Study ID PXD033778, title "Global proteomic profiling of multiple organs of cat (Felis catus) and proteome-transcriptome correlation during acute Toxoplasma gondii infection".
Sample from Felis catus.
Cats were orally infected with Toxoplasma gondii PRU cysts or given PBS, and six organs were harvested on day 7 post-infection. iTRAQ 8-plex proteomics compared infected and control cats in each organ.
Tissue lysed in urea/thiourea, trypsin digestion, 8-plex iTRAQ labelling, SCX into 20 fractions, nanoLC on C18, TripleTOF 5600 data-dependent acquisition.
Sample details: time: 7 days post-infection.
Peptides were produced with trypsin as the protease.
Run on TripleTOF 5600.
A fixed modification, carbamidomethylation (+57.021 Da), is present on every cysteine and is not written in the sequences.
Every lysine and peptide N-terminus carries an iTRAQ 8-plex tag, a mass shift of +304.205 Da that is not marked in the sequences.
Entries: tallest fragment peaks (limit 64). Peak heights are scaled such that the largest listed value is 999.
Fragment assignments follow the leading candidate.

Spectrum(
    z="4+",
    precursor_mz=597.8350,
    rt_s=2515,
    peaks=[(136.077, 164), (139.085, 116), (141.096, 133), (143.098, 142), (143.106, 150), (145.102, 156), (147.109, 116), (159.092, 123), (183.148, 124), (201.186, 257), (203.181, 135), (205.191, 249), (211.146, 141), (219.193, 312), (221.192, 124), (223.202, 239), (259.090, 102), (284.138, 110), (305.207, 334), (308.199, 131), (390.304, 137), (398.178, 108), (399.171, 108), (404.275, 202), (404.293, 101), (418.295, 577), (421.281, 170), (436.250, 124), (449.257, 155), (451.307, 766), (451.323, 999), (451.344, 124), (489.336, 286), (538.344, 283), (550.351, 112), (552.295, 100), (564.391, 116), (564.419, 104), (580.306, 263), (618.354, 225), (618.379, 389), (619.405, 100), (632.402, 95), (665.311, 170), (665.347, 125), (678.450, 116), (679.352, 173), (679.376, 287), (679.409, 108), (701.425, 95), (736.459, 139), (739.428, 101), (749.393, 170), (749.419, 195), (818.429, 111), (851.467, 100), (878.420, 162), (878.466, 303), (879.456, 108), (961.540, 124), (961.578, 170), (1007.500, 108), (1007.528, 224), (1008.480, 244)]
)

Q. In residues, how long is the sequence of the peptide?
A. It contains 16 residues.

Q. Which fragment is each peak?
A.
mz,ion
451.323,y1
564.391,y2
678.450,y3
961.578,y6
418.295,b1
489.336,b2
618.379,b3
749.419,b4
878.466,b5
1007.500,b6
390.304,a1
308.199,int. PPL
421.281,int. PPLL

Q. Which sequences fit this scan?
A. LAEMEEPPLLPGENIK
Certainty: 0.99